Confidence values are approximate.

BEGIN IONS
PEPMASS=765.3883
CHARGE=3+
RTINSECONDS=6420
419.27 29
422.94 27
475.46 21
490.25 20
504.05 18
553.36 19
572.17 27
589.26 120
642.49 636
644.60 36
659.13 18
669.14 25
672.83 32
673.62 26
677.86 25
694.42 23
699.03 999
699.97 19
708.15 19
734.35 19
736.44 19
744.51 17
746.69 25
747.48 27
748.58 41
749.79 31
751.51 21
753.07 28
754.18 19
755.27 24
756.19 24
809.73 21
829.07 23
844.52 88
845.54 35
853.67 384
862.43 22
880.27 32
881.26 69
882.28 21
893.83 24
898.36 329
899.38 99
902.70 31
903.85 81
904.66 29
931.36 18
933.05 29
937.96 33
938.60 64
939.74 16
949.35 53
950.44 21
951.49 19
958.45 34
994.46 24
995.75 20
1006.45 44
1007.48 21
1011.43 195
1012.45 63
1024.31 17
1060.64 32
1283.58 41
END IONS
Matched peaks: 747.48 [y7+], 958.45 [y9+], 1283.58 [y12+], 642.49 [y12++], 699.03 [y13++], 748.58 [y14++], 853.67 [y16++], 490.25 [b4+], 589.26 [b5+], 898.36 [b8+], 1011.43 [b9+], 1060.64 [b20++], 572.17 [b5-NH3+], 994.46 [b9-NH3+], 844.52 [y8+ or y16-H2O++], 899.38 [b8+ isotope], 1012.45 [b9+ isotope]
Matches: {"MDENVPLVIPEVNPEAMAGIR": "90%"}
Chemical formula: C99H164N26O32S2; Mass error: -0.7 ppm; Intensity explained: 71%; Bond coverage: 8 of 20; Source protein: aspartate-semialdehyde dehydrogenase (KIW84_070154, A0A9D4VFF3); Protein positions: 138-158; Species: Pisum sativum; Measured neutral mass: 2293.143 Da; Residues whose order the peaks leave open: M1-N4, P6-L7, P10-V12, N13-P14, E15-I20

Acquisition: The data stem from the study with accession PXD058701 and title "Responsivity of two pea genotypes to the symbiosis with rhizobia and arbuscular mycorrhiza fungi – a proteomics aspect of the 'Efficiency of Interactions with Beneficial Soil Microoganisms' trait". Species sampled: Lathyrus oleraceus. The sample: strain: k-3358 (low responsive); material: root; treatment: non-inoculated control; time: 4 weeks growth; medium: non-sterile soil. Protein digestion was performed with trypsin. Spectra were recorded on LTQ Orbitrap using CID fragmentation. Fragment tolerance: 0.5 m/z.